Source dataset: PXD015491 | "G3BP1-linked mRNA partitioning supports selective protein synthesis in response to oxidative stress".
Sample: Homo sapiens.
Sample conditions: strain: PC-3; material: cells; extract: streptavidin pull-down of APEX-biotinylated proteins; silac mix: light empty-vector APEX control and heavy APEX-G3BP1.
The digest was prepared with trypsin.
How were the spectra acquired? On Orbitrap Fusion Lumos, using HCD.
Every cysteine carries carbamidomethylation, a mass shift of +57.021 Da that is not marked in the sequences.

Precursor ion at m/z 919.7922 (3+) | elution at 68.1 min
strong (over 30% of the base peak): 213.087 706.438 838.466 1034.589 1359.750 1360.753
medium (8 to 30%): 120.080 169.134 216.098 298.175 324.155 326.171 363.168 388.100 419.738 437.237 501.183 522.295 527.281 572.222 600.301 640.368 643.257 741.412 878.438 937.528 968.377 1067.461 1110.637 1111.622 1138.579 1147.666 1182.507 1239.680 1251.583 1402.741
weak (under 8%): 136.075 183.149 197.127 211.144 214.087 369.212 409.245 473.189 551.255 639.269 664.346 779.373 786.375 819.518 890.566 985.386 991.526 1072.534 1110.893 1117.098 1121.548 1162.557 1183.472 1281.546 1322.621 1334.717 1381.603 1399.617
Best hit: SQFFEQGSSDSVVPDLPVPTISAPSR(+10) - fairly high
Mods: a heavy SILAC label on R26
Molecular formula: C115[13C]6H187N27[15N]4O42
Calculated monoisotopic mass: 2756.3533 Da
Error: +0.5 ppm
Share of listed intensity explained: 49%
From protein: LIM domain only protein 7 (LMO7, Q8WWI1)
Location: 1197-1222
Species: Homo sapiens
Order taken from the database: S1-Q2, F4-V13, P14-D15, S22-A23, P24-R26
Peak labels:
120.080,F immonium
216.098,b2
298.175,int. VPT
326.171,int. PDL
363.168,b3
369.212,y3
419.738,y8++
522.295,int. PDLPV
527.281,y5
640.368,y6
741.412,y7
838.466,y8
937.528,y9
1034.589,y10
1147.666,y11
1281.546,b12-H2O
1359.750,y13
1360.753,y13 isotope
1381.603,b13-NH3